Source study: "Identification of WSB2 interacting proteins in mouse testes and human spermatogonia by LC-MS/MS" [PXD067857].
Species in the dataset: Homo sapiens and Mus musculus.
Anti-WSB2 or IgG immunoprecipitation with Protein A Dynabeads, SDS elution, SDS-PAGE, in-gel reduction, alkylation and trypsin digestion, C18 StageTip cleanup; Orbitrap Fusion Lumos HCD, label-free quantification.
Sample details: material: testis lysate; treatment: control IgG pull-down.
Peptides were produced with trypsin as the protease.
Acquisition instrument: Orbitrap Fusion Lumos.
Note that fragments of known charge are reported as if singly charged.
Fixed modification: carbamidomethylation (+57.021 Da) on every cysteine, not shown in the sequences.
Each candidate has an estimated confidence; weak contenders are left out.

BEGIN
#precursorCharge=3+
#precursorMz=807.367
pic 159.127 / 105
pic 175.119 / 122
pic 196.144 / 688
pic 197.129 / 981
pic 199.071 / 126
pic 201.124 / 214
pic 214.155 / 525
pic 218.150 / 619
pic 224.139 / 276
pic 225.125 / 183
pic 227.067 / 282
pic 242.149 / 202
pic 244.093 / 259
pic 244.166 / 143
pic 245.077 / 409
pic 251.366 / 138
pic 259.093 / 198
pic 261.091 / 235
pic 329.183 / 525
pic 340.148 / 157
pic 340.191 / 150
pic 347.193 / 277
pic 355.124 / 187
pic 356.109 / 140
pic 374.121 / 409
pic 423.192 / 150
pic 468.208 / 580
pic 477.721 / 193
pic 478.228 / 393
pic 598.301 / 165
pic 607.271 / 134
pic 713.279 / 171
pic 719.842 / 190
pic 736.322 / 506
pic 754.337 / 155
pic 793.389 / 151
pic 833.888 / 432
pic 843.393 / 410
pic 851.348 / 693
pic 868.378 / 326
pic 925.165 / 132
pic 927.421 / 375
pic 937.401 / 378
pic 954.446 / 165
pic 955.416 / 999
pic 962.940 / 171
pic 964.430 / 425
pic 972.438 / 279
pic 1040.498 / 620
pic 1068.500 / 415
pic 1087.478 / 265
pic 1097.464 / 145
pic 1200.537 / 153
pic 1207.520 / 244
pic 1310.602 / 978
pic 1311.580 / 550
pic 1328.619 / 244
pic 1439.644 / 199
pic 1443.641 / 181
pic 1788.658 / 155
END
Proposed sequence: QLEDERNSLQDQLDEEMEAK
Estimated probability: 0.99
Modifications: none | Theoretical neutral mass: 2419.0809 Da | Bond coverage: 11 of 19 | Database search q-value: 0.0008 | Source protein: Myosin-11 (Myh11, O08638) | Protein positions: 1340-1359 | Precursor neutral mass: 2419.079 Da
Fragment annotation: 201.124 is y2-NH3, 214.155 is a2, 218.150 is y2, 224.139 is b2-H2O, 225.125 is b2-NH3, 227.067 is ED-H2O internal, 242.149 is b2, 244.093 is QD internal, 245.077 is ED internal, 259.093 is EE internal, 261.091 is EM internal, 329.183 is y3-H2O, 347.193 is y3, 356.109 is EDE-H2O internal, 374.121 is EDE internal, 468.208 is b4-H2O, 477.721 is b8-H2O 2+, 478.228 is y4, 607.271 is y5, 719.842 is b12-H2O 2+, 736.322 is y6, 754.337 is b6-NH3, 833.888 is b14-H2O 2+, 851.348 is y7, 868.378 is b7-NH3, 955.416 is b8-NH3, 962.940 is b16-H2O 2+, 964.430 is y8, 972.438 is b8, 1068.500 is b9-NH3, 1207.520 is y10, 1310.602 is b11-H2O, 1311.580 is b11-NH3, 1328.619 is b11, 1439.644 is b12-NH3